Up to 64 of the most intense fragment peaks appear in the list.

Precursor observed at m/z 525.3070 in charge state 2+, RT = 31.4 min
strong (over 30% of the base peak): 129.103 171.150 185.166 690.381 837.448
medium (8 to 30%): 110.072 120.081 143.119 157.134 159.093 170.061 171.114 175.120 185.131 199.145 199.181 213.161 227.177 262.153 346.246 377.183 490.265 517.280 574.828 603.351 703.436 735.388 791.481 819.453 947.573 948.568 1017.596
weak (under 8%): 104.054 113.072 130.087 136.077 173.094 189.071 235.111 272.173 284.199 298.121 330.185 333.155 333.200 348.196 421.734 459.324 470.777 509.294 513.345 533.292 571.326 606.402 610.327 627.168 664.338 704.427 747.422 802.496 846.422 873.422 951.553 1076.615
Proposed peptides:
- VIFSILDSR | firm
Precursor error: +7.4 ppm | Protein match: DNA primase (dnaG, A0A8S0XDF1) | Organism: Acididesulfobacillus acetoxydans | Stretches of unproven order: V1-I2
Fragment assignments: 120.081 -> Imm-F; 175.120 -> y1; 185.166 -> a2; 213.161 -> b2; 262.153 -> y2; 330.185 -> int(IFS-H2O); 348.196 -> int(IFS); 377.183 -> y3; 490.265 -> y4; 603.351 -> y5; 690.381 -> y6; 819.453 -> y7-H2O; 837.448 -> y7
Apparently also in the isolation window: VVILAEGVNAFIAKK, 3+, precursor 524.66. Ions: 199.145 -> b2; 346.246 -> y3; 606.402 -> y5; 791.481 -> y7; 947.573 -> y9; 1076.615 -> y10

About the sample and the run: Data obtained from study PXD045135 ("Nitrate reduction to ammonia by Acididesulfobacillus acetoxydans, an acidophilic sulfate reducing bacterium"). Sampled organism(s): Acididesulfobacillus acetoxydans. The sample: strain: DSM 29876; material: cells; medium: anoxic basal medium with glycerol and yeast extract; time: mid-exponential phase; treatment: nitrate as electron acceptor (20 mM nitrate). Digestion enzyme: trypsin. MS2 spectra: HCD, acquired on Orbitrap Exploris 480.